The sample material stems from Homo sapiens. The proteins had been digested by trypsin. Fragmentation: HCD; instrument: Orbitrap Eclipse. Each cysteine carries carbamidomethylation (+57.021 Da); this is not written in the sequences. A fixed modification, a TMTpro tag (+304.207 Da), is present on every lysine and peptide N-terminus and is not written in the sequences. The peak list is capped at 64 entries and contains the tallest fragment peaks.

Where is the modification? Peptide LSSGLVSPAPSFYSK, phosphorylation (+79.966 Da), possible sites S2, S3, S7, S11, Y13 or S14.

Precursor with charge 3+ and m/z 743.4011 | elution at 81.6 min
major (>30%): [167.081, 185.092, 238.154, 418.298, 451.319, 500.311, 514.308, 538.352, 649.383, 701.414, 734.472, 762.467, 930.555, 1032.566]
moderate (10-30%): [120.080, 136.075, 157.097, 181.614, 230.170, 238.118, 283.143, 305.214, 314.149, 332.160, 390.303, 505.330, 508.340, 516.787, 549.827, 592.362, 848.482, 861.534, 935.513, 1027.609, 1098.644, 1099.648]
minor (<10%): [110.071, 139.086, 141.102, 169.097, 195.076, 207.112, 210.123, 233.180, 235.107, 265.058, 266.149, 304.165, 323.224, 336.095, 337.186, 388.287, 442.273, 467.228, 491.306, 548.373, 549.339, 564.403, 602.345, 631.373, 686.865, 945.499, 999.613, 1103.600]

The site is S7, that is, LSSGLVS(ph)PAPSFYSK. Agreement with b4+ at 649.383, b5+ at 762.467 and b6+ at 861.534 is found for S7 but not for S3. S7 fits y6++ at 516.787, y5+ at 935.513 and y6+ at 1032.566; the alternative, S11, fails to. The ions b2+ at 505.330, b4+ at 649.383 and b5+ at 762.467 fit S7 and not S2.

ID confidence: 99%
What each peak is: {"120.080": "imm(F)", "136.075": "imm(Y)", "141.102": "int(PA-CO)", "157.097": "int(PS-CO)", "167.081": "int(PS-H2O)", "169.097": "int(PA)", "185.092": "int(PS)", "207.112": "int(SF-CO)", "235.107": "int(SF)", "265.058": "int(S(ph)P)", "266.149": "int(PAP)", "305.214": "cleaved tag", "314.149": "int(PSF-H2O)", "332.160": "int(PSF)", "336.095": "int(S(ph)PA)", "390.303": "a1+", "418.298": "b1+", "451.319": "y1+", "505.330": "b2+", "516.787": "y6++", "538.352": "y2+", "592.362": "b3+", "631.373": "b4-H2O+", "649.383": "b4+", "701.414": "y3+", "734.472": "a5+", "762.467": "b5+", "848.482": "y4+", "861.534": "b6+", "930.555": "b7-H3PO4+", "935.513": "y5+", "1027.609": "b8-H3PO4+", "1032.566": "y6+", "1098.644": "b9-H3PO4+", "1099.648": "b9-H3PO4+ isotope", "1103.600": "y7+"}